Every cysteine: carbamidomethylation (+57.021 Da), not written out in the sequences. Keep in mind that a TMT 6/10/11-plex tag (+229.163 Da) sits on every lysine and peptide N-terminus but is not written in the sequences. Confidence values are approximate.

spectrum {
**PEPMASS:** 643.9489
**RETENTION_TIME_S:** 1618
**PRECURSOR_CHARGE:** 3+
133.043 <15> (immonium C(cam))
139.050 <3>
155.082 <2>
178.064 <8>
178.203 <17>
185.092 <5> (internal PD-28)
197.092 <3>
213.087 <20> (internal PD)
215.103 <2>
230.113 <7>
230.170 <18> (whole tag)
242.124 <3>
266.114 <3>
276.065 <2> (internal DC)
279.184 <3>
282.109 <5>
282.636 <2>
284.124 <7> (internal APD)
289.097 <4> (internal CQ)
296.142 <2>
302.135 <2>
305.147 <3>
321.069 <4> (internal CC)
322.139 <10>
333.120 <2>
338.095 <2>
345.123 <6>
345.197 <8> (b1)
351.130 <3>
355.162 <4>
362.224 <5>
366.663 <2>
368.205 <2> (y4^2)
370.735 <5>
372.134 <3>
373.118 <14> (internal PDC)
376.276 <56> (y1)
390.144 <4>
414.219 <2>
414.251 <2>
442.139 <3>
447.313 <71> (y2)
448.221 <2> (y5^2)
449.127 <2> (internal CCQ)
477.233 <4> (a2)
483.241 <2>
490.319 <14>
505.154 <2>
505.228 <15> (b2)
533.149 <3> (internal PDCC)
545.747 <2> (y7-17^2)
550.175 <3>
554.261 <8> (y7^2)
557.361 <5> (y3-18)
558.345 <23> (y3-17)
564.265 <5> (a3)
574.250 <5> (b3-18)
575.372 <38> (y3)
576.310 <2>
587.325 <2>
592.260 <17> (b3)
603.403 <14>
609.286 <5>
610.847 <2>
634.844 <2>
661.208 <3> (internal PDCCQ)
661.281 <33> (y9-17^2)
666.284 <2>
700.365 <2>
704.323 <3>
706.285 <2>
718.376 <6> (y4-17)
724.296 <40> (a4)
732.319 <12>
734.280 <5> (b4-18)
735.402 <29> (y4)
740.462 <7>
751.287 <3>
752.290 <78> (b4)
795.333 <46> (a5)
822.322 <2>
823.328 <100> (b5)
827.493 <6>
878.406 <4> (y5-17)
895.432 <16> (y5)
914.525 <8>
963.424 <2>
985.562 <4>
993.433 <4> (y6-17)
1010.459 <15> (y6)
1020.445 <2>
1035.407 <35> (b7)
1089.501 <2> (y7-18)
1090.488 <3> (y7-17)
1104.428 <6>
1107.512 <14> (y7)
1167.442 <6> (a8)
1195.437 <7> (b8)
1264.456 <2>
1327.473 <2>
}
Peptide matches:
1) DCSCAPDCCQAK, probability 0.99
PTMs: only the fixed ones | Elemental formula: C69[13C]8H126N20[15N]2O27S4 | Theoretical neutral mass: 1928.8255 Da | Mass error: -0.3 ppm | Intensity explained: 78% | Precursor neutral mass: 1928.825 Da

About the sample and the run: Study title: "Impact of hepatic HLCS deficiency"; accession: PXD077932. The sample comes from Mus musculus. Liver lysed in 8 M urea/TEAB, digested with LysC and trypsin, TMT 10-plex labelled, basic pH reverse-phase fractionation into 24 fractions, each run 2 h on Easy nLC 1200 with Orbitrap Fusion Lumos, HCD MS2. Proteins were cut into peptides with trypsin. Spectra from Orbitrap Fusion Lumos, fragmentation method HCD.